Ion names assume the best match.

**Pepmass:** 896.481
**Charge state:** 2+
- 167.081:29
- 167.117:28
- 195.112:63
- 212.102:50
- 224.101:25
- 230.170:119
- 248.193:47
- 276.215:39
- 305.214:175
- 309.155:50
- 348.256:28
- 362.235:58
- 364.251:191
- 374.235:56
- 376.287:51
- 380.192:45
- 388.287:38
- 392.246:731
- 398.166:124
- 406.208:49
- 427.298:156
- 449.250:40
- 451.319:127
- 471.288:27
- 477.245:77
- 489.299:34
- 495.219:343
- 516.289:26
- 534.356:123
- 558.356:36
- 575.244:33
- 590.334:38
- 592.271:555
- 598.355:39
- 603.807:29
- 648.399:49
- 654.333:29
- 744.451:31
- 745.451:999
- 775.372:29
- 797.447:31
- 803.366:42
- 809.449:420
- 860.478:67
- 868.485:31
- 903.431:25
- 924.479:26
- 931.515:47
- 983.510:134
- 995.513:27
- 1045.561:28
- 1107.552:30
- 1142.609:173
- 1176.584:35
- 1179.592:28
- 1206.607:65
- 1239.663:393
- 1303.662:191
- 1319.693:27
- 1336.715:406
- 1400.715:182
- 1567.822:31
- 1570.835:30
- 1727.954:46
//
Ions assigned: 451.319 [y1], 598.355 [y2], 809.449 [y4], 924.479 [y5], 995.513 [y6], 1206.607 [y8], 603.807 [y8(2+)], 1303.662 [y9], 1400.715 [y10], 392.246 [b1], 489.299 [b2], 797.447 [b5], 868.485 [b6], 983.510 [b7], 534.356 [y2-64], 648.399 [y3-64], 745.451 [y4-64], 860.478 [y5-64], 931.515 [y6-64], 1045.561 [y7-64], 1142.609 [y8-64], 1239.663 [y9-64], 1336.715 [y10-64], 471.288 [b2-18], 364.251 [a1], 558.356 [a3], 309.155 [int PPN], 380.192 [int PPNA], 398.166 [int PNAD], 406.208 [int PPPN], 477.245 [int PPPNA], 495.219 [int PPNAD], 592.271 [int PPPNAD], 305.214 [intact tag]
Top candidate: (tmtpro)-SPPPNADPNM(ox)K(tmtpro) (confident, 99%)
Formula: C65[13C]14H128N16[15N]4O24S; Calculated monoisotopic mass: 1790.9482 Da; Explained intensity: 82%; Bonds covered: 8 of 10; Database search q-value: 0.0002; Protein: Far upstream element-binding protein 1 (Fubp1, Q91WJ8); Species: Mus musculus; Neutral mass: 1790.947 Da

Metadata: The sample under study is from Mus musculus. Sample conditions: strain: C57BL/6J; genotype: wild type; mixed in run: ages 6, 15, 24 and 30 months. The sample was digested using trypsin. The peptides were measured on Orbitrap Fusion Lumos.